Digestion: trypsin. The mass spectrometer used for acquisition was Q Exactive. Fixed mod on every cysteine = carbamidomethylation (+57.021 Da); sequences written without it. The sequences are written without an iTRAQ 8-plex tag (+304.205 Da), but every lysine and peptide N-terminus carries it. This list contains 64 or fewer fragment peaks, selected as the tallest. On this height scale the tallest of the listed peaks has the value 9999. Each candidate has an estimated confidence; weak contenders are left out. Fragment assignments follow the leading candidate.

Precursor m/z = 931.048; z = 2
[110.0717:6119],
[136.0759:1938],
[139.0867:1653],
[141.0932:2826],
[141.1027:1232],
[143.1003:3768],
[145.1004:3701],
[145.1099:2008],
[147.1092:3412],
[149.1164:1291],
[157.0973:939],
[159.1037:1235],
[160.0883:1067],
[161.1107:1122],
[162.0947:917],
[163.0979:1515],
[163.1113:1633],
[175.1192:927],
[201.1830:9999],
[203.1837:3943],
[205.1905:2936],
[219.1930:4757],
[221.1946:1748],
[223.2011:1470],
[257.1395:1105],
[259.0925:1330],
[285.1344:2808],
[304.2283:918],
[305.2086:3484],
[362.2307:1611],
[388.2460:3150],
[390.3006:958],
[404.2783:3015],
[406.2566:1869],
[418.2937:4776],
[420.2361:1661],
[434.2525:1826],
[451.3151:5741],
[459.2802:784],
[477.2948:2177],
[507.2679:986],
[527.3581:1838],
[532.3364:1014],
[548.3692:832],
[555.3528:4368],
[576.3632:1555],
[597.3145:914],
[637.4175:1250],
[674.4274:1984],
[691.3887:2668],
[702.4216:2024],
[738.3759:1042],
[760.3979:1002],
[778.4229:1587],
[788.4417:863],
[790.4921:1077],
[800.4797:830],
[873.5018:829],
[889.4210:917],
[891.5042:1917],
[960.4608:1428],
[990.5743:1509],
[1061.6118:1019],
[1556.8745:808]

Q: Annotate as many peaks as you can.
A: [(451.3151, "y1+ +K"), (637.4175, "y3+ +SV"), (800.4797, "y4+ +Y"), (406.2566, "b1+ +T"), (477.2948, "b2+ +A"), (576.3632, "b3+ +V"), (691.3887, "b4+ +D"), (778.4229, "b5+ +S"), (891.5042, "b6+ +L"), (990.5743, "b7+ +V"), (1061.6118, "b8+ +A"), (459.2802, "b2-H2O+"), (873.5018, "b6-H2O+"), (548.3692, "a3+"), (136.0759, "imm Y"), (305.2086, "cleaved tag")]

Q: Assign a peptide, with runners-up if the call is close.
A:
1) TAVDSLVAYSVK [high]

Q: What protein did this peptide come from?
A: Cytoskeleton-associated protein 4 (CKAP4, Q07065), residues 555 to 566.